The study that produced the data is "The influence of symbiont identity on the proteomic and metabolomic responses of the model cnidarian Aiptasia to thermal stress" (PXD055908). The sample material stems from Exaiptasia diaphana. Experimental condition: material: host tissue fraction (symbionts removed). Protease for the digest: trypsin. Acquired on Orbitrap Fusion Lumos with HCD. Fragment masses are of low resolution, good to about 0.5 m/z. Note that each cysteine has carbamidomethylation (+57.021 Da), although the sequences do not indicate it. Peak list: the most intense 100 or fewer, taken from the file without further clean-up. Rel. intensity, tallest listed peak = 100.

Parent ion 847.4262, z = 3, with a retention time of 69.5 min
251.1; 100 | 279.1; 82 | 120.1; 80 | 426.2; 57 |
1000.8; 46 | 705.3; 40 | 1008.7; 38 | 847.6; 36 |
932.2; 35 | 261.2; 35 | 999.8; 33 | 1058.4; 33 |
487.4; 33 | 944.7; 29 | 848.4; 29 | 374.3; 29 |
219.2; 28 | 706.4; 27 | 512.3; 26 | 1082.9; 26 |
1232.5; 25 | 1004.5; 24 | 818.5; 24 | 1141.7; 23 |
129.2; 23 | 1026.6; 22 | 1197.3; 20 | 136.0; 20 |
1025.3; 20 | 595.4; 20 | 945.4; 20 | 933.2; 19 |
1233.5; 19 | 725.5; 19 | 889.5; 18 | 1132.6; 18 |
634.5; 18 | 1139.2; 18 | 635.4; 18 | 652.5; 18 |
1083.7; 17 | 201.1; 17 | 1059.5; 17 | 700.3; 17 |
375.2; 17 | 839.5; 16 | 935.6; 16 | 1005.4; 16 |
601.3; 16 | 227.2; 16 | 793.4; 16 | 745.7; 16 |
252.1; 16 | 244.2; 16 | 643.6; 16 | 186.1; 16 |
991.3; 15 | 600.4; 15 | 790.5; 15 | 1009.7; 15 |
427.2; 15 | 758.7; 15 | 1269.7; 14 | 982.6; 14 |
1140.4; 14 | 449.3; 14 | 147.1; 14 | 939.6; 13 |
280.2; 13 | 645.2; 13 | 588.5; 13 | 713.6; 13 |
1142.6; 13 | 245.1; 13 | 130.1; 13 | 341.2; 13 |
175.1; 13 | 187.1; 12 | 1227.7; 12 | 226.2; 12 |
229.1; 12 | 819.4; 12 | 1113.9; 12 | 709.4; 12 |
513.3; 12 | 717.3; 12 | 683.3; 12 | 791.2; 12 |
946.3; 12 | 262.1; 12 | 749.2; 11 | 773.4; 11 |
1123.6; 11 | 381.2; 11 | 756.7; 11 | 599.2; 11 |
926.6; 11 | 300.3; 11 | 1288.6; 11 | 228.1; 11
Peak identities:
  147.1 y1 +K
  261.2 y2 +N
  374.3 y3 +L
  487.4 y4 +L
  600.4 y5 +I
  713.6 y6 +I
  1227.7 y11
  944.7 y17^2
  1008.7 y18^2 +Q
  1058.4 y19^2 +V
  279.1 b2 +DY
  426.2 b3 +F
  129.2 y1-H2O
  982.6 y9-NH3
  251.1 a2
  244.2 y2-NH3 or y4^2
  999.8 y9 or y18-H2O^2
  120.1 imm F
  136.0 imm Y
  427.2 b3+i
Candidates:
1) DYFVQSTDYGHDLNTAIILLNK, probability 0.99
Mods: none
Chemical formula: C115H174N28O37
Calculated mass: 2539.2595 Da
Error: -1.1 ppm
Matched intensity: 33%
Bond coverage: 11 of 21
Residues the ladder does not order: D1-Y2, S6-H11, D12-A16